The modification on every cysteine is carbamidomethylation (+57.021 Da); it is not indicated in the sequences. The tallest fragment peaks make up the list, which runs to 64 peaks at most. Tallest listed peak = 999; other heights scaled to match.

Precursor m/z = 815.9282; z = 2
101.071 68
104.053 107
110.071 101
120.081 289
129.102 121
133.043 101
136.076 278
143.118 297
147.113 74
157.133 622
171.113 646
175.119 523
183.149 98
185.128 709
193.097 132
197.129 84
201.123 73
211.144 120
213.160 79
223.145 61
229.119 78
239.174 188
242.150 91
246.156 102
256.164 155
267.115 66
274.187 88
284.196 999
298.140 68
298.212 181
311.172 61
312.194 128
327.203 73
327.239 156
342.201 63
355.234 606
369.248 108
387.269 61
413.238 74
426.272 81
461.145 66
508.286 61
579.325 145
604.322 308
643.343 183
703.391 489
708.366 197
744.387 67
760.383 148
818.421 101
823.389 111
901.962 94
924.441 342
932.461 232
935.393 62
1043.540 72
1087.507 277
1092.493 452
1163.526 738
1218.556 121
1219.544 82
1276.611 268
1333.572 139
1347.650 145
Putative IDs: {"AVLAIACNDVGCLVR": 0.99}
PTMs: only the fixed ones
Chemical formula: C68H119N21O21S2
Monoisotopic mass: 1629.8331 Da
Matched intensity: 63%
From protein: V-type proton ATPase subunit H (vma-13, Q7SGA4)
Residues: 419-433
Neutral mass: 1629.842 Da
Ion assignments: immonium C(cam) 133.043, a2 143.118, int LA-CO 157.133, b2 171.113, y1 175.119, int LA 185.128, int VL 213.160, int AIA 256.164, y2 274.187, b3 284.196, int LAI 298.212, a4 327.239, b4 355.234, int LAIA 369.248, y3 387.269, int ACND 461.145, y5 604.322, y6 703.391, y7 818.421, y8 932.461, y9 1092.493, y10 1163.526, y11 1276.611, y12 1347.650

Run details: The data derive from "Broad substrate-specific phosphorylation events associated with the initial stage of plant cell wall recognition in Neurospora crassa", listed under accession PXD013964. Species of origin: Neurospora crassa. Sample conditions: strain: FGSC 2489; genotype: wild type; medium: Vogel's salts, pre-grown on 2% sucrose; treatment: glucomannodextrins; dose: 2 mM; time: 2 minute. The sample was digested using trypsin. Instrument for these spectra: Q Exactive.